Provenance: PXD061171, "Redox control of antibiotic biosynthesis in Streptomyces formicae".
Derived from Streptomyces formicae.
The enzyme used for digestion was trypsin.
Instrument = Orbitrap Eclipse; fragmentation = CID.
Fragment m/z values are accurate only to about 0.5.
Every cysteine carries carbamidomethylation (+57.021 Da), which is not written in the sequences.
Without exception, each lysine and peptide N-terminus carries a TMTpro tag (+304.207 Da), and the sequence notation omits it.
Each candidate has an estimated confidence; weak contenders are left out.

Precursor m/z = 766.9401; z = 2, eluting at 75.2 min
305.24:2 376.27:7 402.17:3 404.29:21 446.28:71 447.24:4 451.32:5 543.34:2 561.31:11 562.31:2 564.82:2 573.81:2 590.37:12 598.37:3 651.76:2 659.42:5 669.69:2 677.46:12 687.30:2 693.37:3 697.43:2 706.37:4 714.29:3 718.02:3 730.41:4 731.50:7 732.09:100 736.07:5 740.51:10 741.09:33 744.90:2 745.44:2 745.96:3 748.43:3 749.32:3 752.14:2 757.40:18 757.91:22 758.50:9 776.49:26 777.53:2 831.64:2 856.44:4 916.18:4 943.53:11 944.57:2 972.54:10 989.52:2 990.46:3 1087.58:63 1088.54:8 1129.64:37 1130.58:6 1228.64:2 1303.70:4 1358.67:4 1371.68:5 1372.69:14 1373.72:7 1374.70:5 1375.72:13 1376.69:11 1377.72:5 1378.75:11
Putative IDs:
1. VWSVPVDTAVR | 0.99
Modified residues: only the fixed ones | Chemical formula: C64[13C]7H114N16[15N]2O19 | Cleavages seen: 7 of 10 | Stretches of unproven order: P5-V6, T8-V10
Annotation: y4 at 446.28; b7 at 1087.58; y10 at 1129.64; b4 at 776.49; precursor-H2O++ at 757.91; b1 at 404.29; y7 at 757.40; b3 at 677.46; b2 at 590.37; y5 at 561.31; y9 at 943.53; b6 at 972.54; b7 M+1 at 1088.54; a1 at 376.27; y10 M+1 at 1130.58; b3-H2O at 659.42; y8 at 856.44; b10 at 1358.67; y4 M+1 at 447.24; a4 at 748.43; b4 M+1 at 777.53; y5-H2O at 543.34